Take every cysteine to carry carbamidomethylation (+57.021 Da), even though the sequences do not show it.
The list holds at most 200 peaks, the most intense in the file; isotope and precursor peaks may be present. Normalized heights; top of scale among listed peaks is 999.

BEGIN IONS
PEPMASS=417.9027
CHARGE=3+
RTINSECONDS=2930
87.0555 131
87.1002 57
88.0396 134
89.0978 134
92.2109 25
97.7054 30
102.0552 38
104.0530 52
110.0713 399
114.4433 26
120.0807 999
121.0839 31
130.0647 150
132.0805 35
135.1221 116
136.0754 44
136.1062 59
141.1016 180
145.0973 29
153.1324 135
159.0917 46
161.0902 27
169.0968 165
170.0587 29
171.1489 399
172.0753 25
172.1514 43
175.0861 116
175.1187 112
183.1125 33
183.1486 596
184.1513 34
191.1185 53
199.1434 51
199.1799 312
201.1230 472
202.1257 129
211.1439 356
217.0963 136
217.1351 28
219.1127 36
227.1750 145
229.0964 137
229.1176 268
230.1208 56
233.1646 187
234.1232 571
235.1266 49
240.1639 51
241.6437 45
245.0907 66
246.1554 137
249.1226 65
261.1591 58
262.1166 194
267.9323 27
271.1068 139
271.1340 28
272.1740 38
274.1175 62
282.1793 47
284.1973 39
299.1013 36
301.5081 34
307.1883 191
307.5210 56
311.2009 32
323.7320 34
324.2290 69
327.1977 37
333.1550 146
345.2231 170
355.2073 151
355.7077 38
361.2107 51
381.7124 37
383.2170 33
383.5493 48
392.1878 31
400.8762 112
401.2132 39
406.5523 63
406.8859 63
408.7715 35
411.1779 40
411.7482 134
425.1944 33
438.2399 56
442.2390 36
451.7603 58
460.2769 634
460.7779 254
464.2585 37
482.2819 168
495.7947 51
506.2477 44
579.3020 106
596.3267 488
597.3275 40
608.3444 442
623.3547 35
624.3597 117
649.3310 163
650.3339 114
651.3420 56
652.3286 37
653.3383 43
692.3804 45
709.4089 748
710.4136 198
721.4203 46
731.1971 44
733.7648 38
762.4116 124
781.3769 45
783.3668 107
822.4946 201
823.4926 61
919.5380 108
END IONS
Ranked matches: {"NFAPIINHVAR": "99%"}
Mods: none | Calculated mass: 1250.6884 Da | Bonds covered: 9 of 10 | Observed mass: 1250.686 Da | Order taken from the database: N1-F2
Fragment annotation: 175.12 (y1) | 246.16 (y2) | 345.22 (y3) | 482.28 (y4) | 241.64 (y4²⁺) | 596.33 (y5) | 709.41 (y6) | 355.21 (y6²⁺) | 822.49 (y7) | 411.75 (y7²⁺) | 919.54 (y8) | 460.28 (y8²⁺) | 307.19 (y8³⁺) | 495.79 (y9²⁺) | 262.12 (b2) | 333.16 (b3) | 579.30 (y5-NH3) | 692.38 (y6-NH3) | 451.76 (y8-NH3²⁺) | 245.09 (b2-NH3) | 87.06 (a1) | 234.12 (a2) | 141.10 (int(AP-CO)) | 169.10 (int(AP)) | 183.15 (int(PI-CO)) | 191.12 (int(FA-CO)) | 199.18 (int(II-CO)) | 211.14 (int(PI)) | 219.11 (int(FA)) | 227.18 (int(II)) | 282.18 (int(API)) | 324.23 (int(PII)) | 464.26 (int(INHV)) | 110.07 (imm H) | 120.08 (imm F) | 121.08 (imm F+i) | 184.15 (int(PI-CO)+i) | 235.13 (a2+i) | 307.52 (y8³⁺+i) | 355.71 (y6²⁺+i) | 460.78 (y8²⁺+i) | 597.33 (y5+i) | 710.41 (y6+i) | 823.49 (y7+i)

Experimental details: Biological source: Homo sapiens. The sample: strain: HCA2-hTert; material: primary fibroblasts; genotype: ATG7 knockout; treatment: heavy SILAC labeling (13C6 Arg, 13C6 Lys); time: 6 days of labeling; medium: SILAC MEM with 15% dialyzed FBS; setting: confluent quiescent culture. These are HCD spectra.